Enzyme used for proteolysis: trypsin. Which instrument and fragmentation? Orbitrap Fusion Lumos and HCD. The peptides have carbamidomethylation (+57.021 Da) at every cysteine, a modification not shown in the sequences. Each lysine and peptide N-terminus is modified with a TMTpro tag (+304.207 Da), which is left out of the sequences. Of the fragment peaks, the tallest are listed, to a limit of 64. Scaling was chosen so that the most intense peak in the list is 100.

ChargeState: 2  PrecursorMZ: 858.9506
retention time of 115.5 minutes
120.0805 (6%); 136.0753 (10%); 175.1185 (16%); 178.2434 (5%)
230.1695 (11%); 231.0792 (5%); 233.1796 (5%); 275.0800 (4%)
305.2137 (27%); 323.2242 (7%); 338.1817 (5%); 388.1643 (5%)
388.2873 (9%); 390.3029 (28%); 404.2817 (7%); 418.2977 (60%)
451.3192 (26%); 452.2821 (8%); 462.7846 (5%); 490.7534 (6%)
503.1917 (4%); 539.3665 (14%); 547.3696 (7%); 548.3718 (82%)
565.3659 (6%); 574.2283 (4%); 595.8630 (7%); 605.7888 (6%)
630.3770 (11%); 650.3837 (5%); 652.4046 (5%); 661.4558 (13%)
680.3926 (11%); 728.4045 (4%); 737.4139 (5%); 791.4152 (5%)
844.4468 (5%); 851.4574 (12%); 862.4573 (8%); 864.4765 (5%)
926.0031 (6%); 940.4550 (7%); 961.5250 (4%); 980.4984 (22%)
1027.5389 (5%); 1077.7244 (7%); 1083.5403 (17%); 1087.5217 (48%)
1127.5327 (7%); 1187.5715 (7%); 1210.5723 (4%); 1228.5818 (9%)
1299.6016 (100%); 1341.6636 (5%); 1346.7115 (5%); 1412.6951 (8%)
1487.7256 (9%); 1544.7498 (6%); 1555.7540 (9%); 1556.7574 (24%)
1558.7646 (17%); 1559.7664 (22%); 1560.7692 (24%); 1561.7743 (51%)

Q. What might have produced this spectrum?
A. LPDFSYCILER
How sure: 0.99

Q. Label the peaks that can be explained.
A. imm. F (120.0805), imm. Y (136.0753), y1 (175.1185), tag ion (305.2137), a1 (390.3029), b1 (418.2977), b3 (630.3770), b5 (864.4765), y7 (940.4550), b6 (1027.5389), y8 (1087.5217), b7 (1187.5715), y10 (1299.6016)
Probably mixed in: FLDGNEM(ox)TLADCNLLPK (3+), giving y1 (451.3192), y2 (548.3718), b2 (565.3659), y3 (661.4558), b3 (680.3926), b4 (737.4139), b5 (851.4574), b6 (980.4984), b7 (1127.5327), b8 (1228.5818), b9 (1341.6636), b10 (1412.6951)